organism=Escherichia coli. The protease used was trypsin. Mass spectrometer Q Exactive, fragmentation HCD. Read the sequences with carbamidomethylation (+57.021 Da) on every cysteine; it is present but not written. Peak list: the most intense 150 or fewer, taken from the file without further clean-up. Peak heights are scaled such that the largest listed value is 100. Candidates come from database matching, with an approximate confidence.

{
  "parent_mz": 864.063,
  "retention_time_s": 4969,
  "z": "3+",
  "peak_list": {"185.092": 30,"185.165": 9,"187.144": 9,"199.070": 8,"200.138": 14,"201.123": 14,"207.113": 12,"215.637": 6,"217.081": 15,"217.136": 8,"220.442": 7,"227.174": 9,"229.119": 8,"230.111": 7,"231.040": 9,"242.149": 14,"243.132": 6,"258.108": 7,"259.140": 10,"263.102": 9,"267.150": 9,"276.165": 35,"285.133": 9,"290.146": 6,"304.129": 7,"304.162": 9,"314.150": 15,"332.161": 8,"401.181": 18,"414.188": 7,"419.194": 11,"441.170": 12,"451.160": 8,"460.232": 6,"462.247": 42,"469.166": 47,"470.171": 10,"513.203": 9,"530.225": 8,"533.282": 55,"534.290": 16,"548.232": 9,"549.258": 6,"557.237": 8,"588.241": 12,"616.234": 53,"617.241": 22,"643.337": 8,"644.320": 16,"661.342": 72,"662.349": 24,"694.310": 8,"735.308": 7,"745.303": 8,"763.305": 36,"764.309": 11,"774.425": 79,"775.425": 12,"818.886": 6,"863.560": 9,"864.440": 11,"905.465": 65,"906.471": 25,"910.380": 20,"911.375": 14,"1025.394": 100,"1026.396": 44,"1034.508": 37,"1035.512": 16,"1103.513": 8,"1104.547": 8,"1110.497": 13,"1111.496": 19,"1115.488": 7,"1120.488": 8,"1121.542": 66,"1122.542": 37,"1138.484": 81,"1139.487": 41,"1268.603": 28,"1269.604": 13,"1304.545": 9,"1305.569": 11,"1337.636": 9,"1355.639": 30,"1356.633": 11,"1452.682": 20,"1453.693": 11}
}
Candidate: DSEHFFFDLPSFSEMLQAWTR
Confidence: 99%
Other possibilities: none found
Mods: none | Intensity explained: 83% | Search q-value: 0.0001 | Neutral mass: 2589.167 Da | Order not fixed by the main ion series: D1-H4, T20-R21
Fragment ions:
* 185.092 = int PS
* 199.070 = int SE-H2O
* 201.123 = int DL-CO
* 217.081 = int SE
* 229.119 = int DL
* 242.149 = int LQ
* 259.140 = y(2)-NH3
* 263.102 = int FD
* 276.165 = y(2)
* 285.133 = int HF
* 314.150 = int PSF-H2O
* 332.161 = int PSF
* 419.194 = int PSFS
* 441.170 = a(4)
* 451.160 = b(4)-H2O
* 462.247 = y(3)
* 469.166 = b(4)
* 470.171 = b(4) M+1
* 513.203 = b(8)(2+)
* 533.282 = y(4)
* 534.290 = y(4) M+1
* 548.232 = int PSFSE
* 557.237 = int FFFD
* 588.241 = a(5)
* 616.234 = b(5)
* 617.241 = b(5) M+1
* 643.337 = y(5)-H2O
* 644.320 = y(5)-NH3
* 661.342 = y(5)
* 662.349 = y(5) M+1
* 735.308 = a(6)
* 745.303 = b(6)-H2O
* 763.305 = b(6)
* 764.309 = b(6) M+1
* 774.425 = y(6)
* 775.425 = y(6) M+1
* 905.465 = y(7)
* 906.471 = y(7) M+1
* 910.380 = b(7)
* 911.375 = b(7) M+1
* 1025.394 = b(8)
* 1026.396 = b(8) M+1
* 1034.508 = y(8)
* 1035.512 = y(8) M+1
* 1121.542 = y(9)
* 1122.542 = y(9) M+1
* 1138.484 = b(9)
* 1139.487 = b(9) M+1
* 1268.603 = y(10)
* 1269.604 = y(10) M+1
* 1304.545 = b(11)-H2O
* 1337.636 = y(11)-H2O
* 1355.639 = y(11)
* 1356.633 = y(11) M+1
* 1452.682 = y(12)
* 1453.693 = y(12) M+1